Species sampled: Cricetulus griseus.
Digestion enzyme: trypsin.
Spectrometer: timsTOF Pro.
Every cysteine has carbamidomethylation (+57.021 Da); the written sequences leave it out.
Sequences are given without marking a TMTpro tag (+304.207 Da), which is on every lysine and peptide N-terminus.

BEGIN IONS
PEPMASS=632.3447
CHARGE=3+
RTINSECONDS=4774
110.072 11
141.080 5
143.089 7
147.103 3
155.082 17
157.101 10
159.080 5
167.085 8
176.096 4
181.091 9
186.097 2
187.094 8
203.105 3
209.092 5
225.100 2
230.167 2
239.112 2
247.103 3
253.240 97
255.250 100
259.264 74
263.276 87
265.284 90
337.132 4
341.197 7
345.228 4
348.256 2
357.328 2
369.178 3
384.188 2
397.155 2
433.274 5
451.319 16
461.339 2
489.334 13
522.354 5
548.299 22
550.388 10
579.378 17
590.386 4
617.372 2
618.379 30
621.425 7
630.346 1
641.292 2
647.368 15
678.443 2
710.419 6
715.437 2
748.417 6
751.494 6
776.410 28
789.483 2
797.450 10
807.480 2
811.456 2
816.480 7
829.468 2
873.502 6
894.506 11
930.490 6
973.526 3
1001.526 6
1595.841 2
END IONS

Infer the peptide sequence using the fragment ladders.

At charge 3+, a precursor m/z of 632.3447 gives a neutral mass of 1894.012 Da.

y ladder, starting at 19.018 for water plus a proton, read from the C-terminus:
y1 451.319: +432.301 = K(+304.21)
y2 522.354: +71.035 = A
y3 579.378: +57.024 = G
y4 710.419: +131.041 = M
y5 797.450: +87.031 = S
y6 894.506: +97.056 = P
MH+ exceeds the last y ion by 1000.51, corresponding to a stretch of undetermined residues

From the N-terminus, the b series, with one proton (1.007) as its origin:
b1 433.274: +432.267 = Q with the terminal +304.21
b2 548.299: +115.025 = D
b3 647.368: +99.069 = V
b4 776.410: +129.042 = E
b6 930.490: +154.080 = a gap that fits G + P (order open)
b7 1001.526: +71.036 = A

Result: QDVE(154.080 Da)APSMGAK, incomplete where a mass is shown.

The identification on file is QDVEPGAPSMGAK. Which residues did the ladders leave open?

154.080: PG, 154.074 by calculation
Whole peptide: calculated 1894.012 Da, measured 1894.012.

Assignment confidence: 99%
Fragment ions: 433.274 b1, 451.319 y1, 522.354 y2, 548.299 b2, 579.378 y3, 630.346 b3-17, 647.368 b3, 710.419 y4, 748.417 a4, 776.410 b4, 797.450 y5, 894.506 y6, 930.490 b6, 973.526 a7, 1001.526 b7